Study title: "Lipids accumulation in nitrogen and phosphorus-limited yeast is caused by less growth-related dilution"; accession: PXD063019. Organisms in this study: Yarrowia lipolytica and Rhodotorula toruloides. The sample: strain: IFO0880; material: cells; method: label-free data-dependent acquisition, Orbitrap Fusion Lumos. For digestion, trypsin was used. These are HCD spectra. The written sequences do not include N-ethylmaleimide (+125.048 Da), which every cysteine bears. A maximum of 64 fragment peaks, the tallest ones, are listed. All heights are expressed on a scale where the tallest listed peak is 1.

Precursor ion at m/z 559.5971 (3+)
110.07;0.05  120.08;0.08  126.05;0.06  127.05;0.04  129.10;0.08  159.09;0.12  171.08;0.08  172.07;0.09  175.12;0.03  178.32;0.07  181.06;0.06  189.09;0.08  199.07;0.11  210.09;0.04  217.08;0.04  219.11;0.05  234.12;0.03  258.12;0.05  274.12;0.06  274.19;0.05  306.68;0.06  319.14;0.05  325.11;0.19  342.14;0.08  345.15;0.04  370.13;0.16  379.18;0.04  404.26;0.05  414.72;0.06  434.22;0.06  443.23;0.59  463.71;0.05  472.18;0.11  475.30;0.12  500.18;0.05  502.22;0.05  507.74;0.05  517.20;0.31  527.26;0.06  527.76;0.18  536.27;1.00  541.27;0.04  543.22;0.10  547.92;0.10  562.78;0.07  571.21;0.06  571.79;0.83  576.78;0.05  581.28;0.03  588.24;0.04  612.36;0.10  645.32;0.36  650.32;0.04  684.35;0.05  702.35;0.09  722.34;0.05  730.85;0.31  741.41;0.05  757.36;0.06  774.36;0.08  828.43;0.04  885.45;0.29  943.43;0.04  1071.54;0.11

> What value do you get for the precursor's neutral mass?
That works out to 1675.769 Da: (m/z − 1.00728) × 3.

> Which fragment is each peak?
404.26	y3 +TRK
475.30	y4 +A
612.36	y5 +H
306.68	y5^2
741.41	y6 +E
828.43	y7 +S
414.72	y7^2
885.45	y8 +G
443.23	y8^2
1071.54	y9 +W
536.27	y9^2
571.79	y10^2 +A
645.32	y11^2 +F
702.35	y12^2 +N
730.85	y13^2 +G
774.36	y14^2 +S
217.08	b2 +ES
129.10	y1-18
434.22	y8-18^2
527.26	y9-18^2
527.76	y9-17^2
562.78	y10-18^2
722.34	y13-17^2
199.07	b2-18
370.13	b4-18
517.20	b5-18
588.24	b6-18
189.09	a2
172.07	int GN
219.11	int FA
258.12	int AW
319.14	int GNF
110.07	imm H
120.08	imm F
159.09	imm W

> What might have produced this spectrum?
1. ESGNFAWGSEHATRK (firm)

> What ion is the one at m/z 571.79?
m/z 571.79: y10^2, the last 10 residues (AWGSEHATRK), charge 2+.

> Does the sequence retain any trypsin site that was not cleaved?
Missed cleavages: 1; C-terminal to R14.

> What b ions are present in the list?
b2.